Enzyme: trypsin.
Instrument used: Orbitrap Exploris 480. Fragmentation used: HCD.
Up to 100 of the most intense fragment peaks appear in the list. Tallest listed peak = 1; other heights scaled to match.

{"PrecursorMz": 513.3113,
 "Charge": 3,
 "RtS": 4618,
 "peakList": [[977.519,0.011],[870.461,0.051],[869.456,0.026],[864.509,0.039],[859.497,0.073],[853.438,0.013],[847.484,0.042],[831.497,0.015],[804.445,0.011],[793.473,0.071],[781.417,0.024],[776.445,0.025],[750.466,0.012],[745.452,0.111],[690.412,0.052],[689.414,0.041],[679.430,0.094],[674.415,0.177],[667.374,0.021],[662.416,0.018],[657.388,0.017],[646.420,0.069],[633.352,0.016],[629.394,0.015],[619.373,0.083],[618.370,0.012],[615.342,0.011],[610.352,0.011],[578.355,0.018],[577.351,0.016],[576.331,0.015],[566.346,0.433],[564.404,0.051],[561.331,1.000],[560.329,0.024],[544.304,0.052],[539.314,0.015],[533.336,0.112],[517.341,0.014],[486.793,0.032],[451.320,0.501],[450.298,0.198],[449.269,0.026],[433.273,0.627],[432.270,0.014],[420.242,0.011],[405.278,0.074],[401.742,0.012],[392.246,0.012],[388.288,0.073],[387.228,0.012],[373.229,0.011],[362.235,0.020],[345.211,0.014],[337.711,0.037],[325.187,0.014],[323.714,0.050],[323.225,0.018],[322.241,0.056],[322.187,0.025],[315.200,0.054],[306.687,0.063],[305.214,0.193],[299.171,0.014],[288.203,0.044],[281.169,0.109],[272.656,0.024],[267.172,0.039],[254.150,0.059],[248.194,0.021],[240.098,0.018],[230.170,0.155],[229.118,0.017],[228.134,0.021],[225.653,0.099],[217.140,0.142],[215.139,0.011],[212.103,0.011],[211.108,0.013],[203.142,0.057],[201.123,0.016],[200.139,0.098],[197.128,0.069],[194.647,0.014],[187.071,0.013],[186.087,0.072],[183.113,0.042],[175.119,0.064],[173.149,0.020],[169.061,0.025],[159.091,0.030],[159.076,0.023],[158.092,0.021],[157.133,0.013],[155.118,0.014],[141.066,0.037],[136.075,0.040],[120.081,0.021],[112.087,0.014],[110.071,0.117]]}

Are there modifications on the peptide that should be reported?
Reportable modification: yes; a TMTpro tag on the N-terminus and a TMTpro tag on K8.

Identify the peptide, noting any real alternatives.
(tmtpro)-QQIANLDK(tmtpro) - near certain, 99%

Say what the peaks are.
b2	561.331
b1	433.273
y1	451.320
y2	566.346
tag ion	305.214
b3	674.415
a2	533.336
b4	745.452
int NL-CO	200.139
y3	679.430
a1	405.278
b5	859.497
int AN	186.087
y4	793.473
a3	646.420
b2-NH3	544.304
y5-NH3	847.484
y5	864.509
y4-NH3	776.445
int NL	228.134
int AN-CO	158.092
b3-NH3	657.388
int LD	229.118
int LD-CO	201.123
a5	831.497
int IAN	299.171
Likely co-fragmented peptide: (tmtpro)-GSLGATGEIK(tmtpro) (3+), giving b2 449.269, y2 564.404, b4 619.373, b5 690.412, y4 750.466, b8 977.519